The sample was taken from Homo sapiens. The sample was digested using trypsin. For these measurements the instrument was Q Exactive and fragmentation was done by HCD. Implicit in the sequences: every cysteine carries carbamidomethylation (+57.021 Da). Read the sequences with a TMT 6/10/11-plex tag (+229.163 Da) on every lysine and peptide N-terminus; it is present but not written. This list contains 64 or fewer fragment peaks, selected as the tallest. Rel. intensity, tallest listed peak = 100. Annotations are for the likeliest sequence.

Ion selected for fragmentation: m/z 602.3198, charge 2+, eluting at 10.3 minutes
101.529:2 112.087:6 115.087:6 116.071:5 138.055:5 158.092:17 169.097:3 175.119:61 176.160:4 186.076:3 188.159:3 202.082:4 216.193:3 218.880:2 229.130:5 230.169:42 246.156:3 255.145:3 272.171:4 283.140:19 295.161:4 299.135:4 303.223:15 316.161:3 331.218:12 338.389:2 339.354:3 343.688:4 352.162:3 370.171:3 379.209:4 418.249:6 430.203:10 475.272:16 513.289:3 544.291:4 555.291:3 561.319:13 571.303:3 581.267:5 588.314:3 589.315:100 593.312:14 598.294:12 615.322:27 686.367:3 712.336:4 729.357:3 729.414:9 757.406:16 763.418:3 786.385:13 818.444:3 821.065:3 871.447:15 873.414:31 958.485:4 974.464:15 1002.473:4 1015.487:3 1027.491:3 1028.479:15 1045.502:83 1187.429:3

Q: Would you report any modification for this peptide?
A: Modifications to report: none.

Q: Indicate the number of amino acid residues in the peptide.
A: The peptide has 10 residues.

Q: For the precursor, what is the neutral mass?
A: The m/z less the proton mass (1.00728), all multiplied by 2, is 1202.625 Da.

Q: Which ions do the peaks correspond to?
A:
112.087 imm. R-NH3
158.092 y(1)-NH3+
169.097 internal PA
175.119 y(1)+
202.082 internal NS
229.130 y(2)-NH3+
230.169 tag ion
246.156 y(2)+
283.140 internal NPA
303.223 a(1)+
316.161 y(3)-NH3+
331.218 b(1)+
370.171 internal PANS
418.249 b(2)+
430.203 y(4)-NH3+
475.272 b(3)+
561.319 a(4)+
571.303 b(4)-H2O+
589.315 b(4)+
593.312 p-H2O++
598.294 y(6)-NH3+
615.322 y(6)+
686.367 b(5)+
712.336 y(7)-NH3+
729.357 y(7)+
729.414 a(6)+
757.406 b(6)+
786.385 y(8)+
871.447 b(7)+
873.414 y(9)+
958.485 b(8)+

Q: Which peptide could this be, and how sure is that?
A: TSGNPANSAR
Confidence in the match: 0.99

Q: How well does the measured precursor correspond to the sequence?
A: A theoretical m/z of 602.3176 puts the error at +3.6 ppm.

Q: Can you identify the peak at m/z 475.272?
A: The ion b(3)+ gives the peak at m/z 475.272; it corresponds to the first 3 residues (TSG), charge 1+.